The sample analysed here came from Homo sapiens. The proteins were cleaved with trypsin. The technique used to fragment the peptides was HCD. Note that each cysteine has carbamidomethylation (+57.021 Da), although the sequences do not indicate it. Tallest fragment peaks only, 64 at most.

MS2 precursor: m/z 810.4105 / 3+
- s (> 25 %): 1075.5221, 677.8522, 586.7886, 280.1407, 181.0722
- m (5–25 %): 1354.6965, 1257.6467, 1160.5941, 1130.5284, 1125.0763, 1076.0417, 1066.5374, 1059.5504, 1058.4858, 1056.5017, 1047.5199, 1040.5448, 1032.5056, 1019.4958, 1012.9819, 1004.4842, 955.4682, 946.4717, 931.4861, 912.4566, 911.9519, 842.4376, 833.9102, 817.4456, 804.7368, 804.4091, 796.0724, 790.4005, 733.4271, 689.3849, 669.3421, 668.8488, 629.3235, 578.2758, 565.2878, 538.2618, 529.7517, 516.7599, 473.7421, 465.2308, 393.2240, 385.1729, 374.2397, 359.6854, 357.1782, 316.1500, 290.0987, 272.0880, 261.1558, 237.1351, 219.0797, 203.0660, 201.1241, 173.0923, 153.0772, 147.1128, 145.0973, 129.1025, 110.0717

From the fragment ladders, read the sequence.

The precursor appears at m/z 810.4105 with charge 3+; its neutral mass is 2428.210 Da.

With water plus a proton (19.018) as the starting point, the y ladder from the C-terminus reads:
y1 147.1128: +128.0950 = K
y2 261.1558: +114.0430 = N
y3 374.2397: +113.0839 = L/I
y ion 689.3849: +315.1452 = a gap (residues unknown)
y ion 817.4456: +128.0607 = Q
y ion 931.4861: +114.0405 = N
y ion 1059.5504: +128.0643 = Q
y ion 1160.5941: +101.0437 = T
y ion 1257.6467: +97.0526 = P
y ion 1354.6965: +97.0498 = P
Taking the last y ion from MH+ leaves 1074.52 = a gap (residues unknown)

b series, reading in from the N-terminus, initial value a proton (1.007):
b1 181.0722: +180.0649 = H with the terminal +43.01
b2 280.1407: +99.0685 = V
b3 393.2240: +113.0833 = L/I
b ion 946.4717: +553.2477 = a gap (residues unknown)
b ion 1075.5221: +129.0504 = E

Together the steps give [Carbamyl]-HVL<553.2477>EPPTQNQ<315.1452>LNK, with each open stretch written as its mass. Any L could be I.

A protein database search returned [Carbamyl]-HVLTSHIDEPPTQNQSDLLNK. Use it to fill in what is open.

- TSHID: calculated 553.250, observed 553.2477
- SDL: calculated 315.143, observed 315.1452
Calculated mass 2428.198 Da; observed 2428.210 Da.

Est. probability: 99%
Peak identities:
imm(H)	110.0717
y1-H2O	129.1025
y1	147.1128
a1	153.0772
b1	181.0722
int SD	203.0660
y2	261.1558
b2	280.1407
int SDL	316.1500
b6^2+	359.6854
y3	374.2397
b3	393.2240
b8^2+	473.7421
b9^2+	538.2618
b10^2+	586.7886
y11^2+	629.3235
y12-H2O^2+	668.8488
y12-NH3^2+	669.3421
y12^2+	677.8522
y6	689.3849
precursor-H2O^3+	804.4091
precursor-NH3^3+	804.7368
y7	817.4456
y8	931.4861
b8	946.4717
a9	1047.5199
y9	1059.5504
y19-H2O^2+	1066.5374
b9	1075.5221
y20^2+	1125.0763
y10	1160.5941
y11	1257.6467
y12	1354.6965